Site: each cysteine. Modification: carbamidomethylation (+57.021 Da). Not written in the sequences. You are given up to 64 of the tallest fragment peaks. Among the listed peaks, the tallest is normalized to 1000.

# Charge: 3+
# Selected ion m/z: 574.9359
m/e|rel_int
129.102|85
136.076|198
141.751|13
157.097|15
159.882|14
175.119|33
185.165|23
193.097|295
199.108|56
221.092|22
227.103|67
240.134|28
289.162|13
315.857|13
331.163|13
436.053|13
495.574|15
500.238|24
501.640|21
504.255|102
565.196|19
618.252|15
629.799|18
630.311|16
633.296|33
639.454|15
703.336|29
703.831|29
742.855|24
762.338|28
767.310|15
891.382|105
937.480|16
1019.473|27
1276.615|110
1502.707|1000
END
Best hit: GYPEEKKEEEGSANR
Conf.: firm
Modifications: none
Theoretical neutral mass: 1721.7857 Da
Mass error: +0.1 ppm
Bond coverage: 10 of 14
Taxon: Homo sapiens
Observed mass: 1721.786 Da
Order not fixed by the main ion series: G1-Y2, E5-K6, G11-A13
Peak annotations: y1 (175.119) | y2 (289.162) | y5 (504.255) | y6 (633.296) | y7 (762.338) | y8 (891.382) | y9 (1019.473) | y11 (1276.615) | y12++ (703.336) | y13 (1502.707) | b2 (221.092) | y13-H2O++ (742.855) | a2 (193.097) | int PE-CO (199.108) | int PE (227.103) | Y immonium (136.076)

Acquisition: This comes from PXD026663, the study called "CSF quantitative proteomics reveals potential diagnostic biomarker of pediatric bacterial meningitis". The sample derives from Homo sapiens. Label-free proteomics of cerebrospinal fluid from children with bacterial meningitis, viral meningitis and non-infected hospital controls. The aim is to find proteins that distinguish bacterial meningitis from the other groups as diagnostic biomarkers. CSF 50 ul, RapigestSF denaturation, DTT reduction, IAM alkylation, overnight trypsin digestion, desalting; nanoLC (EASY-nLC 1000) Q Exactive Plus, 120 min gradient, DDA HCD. Experimental condition: material: cerebrospinal fluid. enzyme=trypsin. Peaks come from MaxQuant's processed lists, in which most multiply charged fragments are given as 1+.